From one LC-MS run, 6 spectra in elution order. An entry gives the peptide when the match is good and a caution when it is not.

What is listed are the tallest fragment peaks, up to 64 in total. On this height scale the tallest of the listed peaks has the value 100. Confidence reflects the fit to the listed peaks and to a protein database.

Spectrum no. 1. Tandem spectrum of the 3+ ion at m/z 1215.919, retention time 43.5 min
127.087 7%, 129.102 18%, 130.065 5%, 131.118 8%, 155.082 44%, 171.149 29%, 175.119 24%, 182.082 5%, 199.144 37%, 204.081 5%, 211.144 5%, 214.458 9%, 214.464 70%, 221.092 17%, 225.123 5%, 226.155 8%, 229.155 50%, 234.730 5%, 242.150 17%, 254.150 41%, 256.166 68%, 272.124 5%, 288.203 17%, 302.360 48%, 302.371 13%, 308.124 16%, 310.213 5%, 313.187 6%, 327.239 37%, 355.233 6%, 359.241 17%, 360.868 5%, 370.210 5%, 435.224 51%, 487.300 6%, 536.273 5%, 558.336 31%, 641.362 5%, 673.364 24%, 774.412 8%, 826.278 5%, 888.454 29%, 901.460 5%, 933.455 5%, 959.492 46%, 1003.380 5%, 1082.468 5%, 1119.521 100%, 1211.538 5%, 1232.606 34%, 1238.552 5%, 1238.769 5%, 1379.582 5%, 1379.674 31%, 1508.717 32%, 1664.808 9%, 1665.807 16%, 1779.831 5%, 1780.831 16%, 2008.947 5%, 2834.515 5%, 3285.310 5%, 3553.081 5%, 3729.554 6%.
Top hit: VVGVGGGGGNAVEHM[+15.9949]VAENIDGVEFIC[+57.0215]ANTDAQALR with an M+3 precursor (probable, 90%)
Matched intensity: 54%
What each peak is: 171.149: a2; 175.119: y1; 199.144: b2; 256.166: b3; 272.124: internal-DGV; 288.203: y2; 313.187: internal-QAL; 327.239: a4; 355.233: b4; 359.241: y3; 487.300: y4; 558.336: y5; 673.364: y6; 774.412: y7; 888.454: y8; 959.492: y9; 1119.521: y10; 1232.606: y11; 1379.674: y12; 1508.717: y13; 1664.808: y15; 1665.807: y15 M+1; 1779.831: y16; 1780.831: y16 M+1

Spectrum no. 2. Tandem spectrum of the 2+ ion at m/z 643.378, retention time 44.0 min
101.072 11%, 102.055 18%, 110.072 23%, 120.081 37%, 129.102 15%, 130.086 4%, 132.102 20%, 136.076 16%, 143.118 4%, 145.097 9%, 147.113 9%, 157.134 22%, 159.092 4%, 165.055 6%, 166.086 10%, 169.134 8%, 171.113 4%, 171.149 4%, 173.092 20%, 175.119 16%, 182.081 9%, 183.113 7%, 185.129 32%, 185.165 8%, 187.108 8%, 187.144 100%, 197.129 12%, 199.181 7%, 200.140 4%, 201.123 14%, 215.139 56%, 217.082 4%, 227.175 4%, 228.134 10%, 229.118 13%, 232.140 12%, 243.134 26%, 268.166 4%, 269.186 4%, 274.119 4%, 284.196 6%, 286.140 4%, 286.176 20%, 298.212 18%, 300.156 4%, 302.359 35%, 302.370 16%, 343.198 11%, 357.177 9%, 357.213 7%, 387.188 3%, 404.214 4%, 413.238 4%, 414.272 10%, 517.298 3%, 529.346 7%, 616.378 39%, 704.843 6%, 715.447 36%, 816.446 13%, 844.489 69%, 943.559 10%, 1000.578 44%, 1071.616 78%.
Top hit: TLAGVEVSALLGR (secure, 99%)
Matched intensity: 66% | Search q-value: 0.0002
What each peak is: 102.055: imm(E); 143.118: internal-LG-28; 157.134: internal-LA-28; 171.113: internal-LG; 175.119: y1; 185.129: internal-LA; 187.108: internal-VS; 187.144: a2; 197.129: b2-18; 199.181: internal-LL-28; 201.123: internal-VE-28; 215.139: b2; 227.175: internal-LL; 228.134: internal-AGV; 229.118: internal-VE; 232.140: y2; 268.166: b3-18; 284.196: internal-LLG; 286.140: internal-GVE; 286.176: b3; 298.212: internal-ALL; 343.198: b4; 357.177: internal-AGVE; 387.188: internal-EVSA; 529.346: y5; 616.378: y6; 715.447: y7; 844.489: y8; 943.559: y9; 1000.578: y10; 1071.616: y11

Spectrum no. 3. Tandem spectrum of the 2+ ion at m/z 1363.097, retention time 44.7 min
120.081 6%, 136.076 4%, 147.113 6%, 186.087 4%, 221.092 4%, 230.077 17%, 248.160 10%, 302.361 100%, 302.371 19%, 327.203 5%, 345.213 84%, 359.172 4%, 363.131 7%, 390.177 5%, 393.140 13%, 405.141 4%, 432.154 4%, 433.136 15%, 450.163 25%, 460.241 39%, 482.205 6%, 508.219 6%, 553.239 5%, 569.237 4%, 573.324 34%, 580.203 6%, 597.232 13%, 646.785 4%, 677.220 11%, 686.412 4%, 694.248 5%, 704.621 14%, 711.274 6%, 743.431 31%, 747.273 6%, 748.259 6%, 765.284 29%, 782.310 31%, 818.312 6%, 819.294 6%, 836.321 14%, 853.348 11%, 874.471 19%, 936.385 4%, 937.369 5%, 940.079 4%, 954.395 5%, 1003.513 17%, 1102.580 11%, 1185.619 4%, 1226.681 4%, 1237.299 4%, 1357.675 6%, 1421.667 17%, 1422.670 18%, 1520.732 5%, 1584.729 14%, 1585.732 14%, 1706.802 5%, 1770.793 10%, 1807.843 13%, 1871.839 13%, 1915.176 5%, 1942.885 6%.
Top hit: DNYGFNAATGEYGDM[+15.9949]VEMGILDPTK with an M+1 precursor (secure, 99%)
Matched intensity: 74% | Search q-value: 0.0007
What each peak is: 120.081: imm(F); 136.076: imm(Y); 147.113: y1; 186.087: internal-NA; 221.092: internal-YG; 230.077: b2; 248.160: y2; 327.203: y3-18; 345.213: y3; 390.177: internal-GFNA; 393.140: b3; 432.154: b4-18; 433.136: b4-17; 450.163: b4; 460.241: y4; 482.205: internal-NYGF; 569.237: a5; 573.324: y5; 580.203: b5-17; 597.232: b5; 686.412: y6; 694.248: b6-17; 711.274: b6; 743.431: y7; 765.284: b7-17; 782.310: b7; 836.321: b8-17; 853.348: b8; 874.471: y8; 936.385: b9-18; 937.369: b9-17; 954.395: b9; 1003.513: y9; 1102.580: y10; 1185.619: y11-64; 1357.675: y13-64; 1421.667: y13; 1422.670: y13 M+1; 1520.732: y14-64; 1584.729: y14; 1585.732: y14 M+1; 1706.802: y16-64; 1770.793: y16; 1807.843: y17-64; 1871.839: y17; 1942.885: y18

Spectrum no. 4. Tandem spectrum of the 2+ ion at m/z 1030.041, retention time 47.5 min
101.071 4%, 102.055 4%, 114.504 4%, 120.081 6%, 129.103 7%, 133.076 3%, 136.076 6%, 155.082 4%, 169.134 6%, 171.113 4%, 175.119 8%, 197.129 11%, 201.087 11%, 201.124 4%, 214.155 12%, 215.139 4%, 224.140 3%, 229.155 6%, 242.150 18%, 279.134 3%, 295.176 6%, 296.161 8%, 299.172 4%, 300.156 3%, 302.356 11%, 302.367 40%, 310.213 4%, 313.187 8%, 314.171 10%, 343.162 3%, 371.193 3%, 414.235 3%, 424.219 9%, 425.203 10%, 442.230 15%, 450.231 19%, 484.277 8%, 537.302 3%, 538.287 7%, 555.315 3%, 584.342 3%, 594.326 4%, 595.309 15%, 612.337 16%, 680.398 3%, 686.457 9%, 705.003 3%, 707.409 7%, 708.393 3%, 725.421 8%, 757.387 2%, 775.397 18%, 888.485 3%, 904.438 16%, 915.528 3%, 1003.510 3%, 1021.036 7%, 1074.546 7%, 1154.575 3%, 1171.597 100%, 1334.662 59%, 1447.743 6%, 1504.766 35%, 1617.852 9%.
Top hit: no reliable match

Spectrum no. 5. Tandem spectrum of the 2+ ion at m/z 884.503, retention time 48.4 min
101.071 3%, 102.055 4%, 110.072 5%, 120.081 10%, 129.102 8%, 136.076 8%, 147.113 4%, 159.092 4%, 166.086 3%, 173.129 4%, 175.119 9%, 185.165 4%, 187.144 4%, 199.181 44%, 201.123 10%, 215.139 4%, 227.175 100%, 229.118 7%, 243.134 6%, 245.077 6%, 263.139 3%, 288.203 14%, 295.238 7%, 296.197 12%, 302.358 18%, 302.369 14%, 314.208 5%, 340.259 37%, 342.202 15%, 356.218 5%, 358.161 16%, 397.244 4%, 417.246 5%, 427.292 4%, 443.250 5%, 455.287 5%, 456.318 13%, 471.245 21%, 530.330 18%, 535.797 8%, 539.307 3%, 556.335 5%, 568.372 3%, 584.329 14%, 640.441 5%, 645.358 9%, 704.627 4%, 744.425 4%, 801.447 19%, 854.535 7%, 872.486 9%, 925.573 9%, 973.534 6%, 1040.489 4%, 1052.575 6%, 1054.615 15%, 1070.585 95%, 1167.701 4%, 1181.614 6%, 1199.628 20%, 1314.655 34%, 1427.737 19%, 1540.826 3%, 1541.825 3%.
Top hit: LLILDEPTAGVDIEIR with an M+1 precursor (secure, 99%)
Matched intensity: 73% | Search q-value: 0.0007
What each peak is: 102.055: imm(E); 175.119: y1; 199.181: a2; 201.123: internal-LD-28; 215.139: internal-IE-28; 227.175: b2; 229.118: internal-LD; 243.134: internal-IE; 245.077: internal-DE; 288.203: y2; 340.259: b3; 342.202: internal-ILD; 356.218: internal-IEI; 358.161: internal-LDE; 417.246: y3; 455.287: internal-LILD; 471.245: internal-ILDE; 530.330: y4; 535.797: y10(2+); 568.372: b5; 645.358: y5; 744.425: y6; 801.447: y7; 872.486: y8; 973.534: y9; 1052.575: y10-18; 1070.585: y10; 1181.614: y11-18; 1199.628: y11; 1314.655: y12; 1427.737: y13; 1540.826: y14; 1541.825: y14 M+1

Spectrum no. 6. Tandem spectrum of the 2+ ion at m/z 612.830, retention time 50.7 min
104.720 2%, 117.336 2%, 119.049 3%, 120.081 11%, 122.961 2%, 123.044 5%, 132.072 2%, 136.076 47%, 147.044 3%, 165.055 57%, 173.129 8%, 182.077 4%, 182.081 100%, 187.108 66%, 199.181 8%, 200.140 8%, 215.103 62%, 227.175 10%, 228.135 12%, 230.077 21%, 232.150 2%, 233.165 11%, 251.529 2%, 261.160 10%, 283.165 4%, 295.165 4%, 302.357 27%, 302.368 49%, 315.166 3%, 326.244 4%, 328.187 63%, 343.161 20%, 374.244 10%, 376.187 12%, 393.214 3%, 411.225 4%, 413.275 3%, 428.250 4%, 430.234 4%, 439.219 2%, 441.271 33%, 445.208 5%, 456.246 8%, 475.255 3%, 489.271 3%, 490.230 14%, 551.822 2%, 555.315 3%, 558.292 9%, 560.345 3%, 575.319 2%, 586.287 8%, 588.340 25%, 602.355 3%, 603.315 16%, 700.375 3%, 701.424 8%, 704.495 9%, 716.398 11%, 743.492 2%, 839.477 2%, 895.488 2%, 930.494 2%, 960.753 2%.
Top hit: DVLLFIDNIY (secure, 99%)
Matched intensity: 68% | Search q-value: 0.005
What each peak is: 120.081: imm(F); 136.076: imm(Y); 182.081: y1; 187.108: a2; 199.181: internal-LL-28; 200.140: internal-NI-28; 215.103: b2; 227.175: internal-LL; 228.135: internal-NI; 230.077: internal-DN; 233.165: internal-LF-28; 261.160: internal-LF; 295.165: y2; 326.244: internal-VLL; 328.187: b3; 343.161: internal-IDN; 374.244: internal-LLF; 376.187: internal-FID; 413.275: a4; 441.271: b4; 456.246: internal-IDNI; 489.271: internal-LFID; 490.230: internal-FIDN; 560.345: a5; 588.340: b5; 701.424: b6; 930.494: b8

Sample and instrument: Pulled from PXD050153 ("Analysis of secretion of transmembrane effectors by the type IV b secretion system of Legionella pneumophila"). Sample origin: Legionella pneumophila. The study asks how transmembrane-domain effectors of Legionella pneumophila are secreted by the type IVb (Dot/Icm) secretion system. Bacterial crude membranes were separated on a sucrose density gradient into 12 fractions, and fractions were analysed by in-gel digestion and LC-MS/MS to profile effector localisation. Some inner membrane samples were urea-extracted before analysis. Digested with trypsin. The instrument in this experiment was Q Exactive; ions were fragmented by HCD.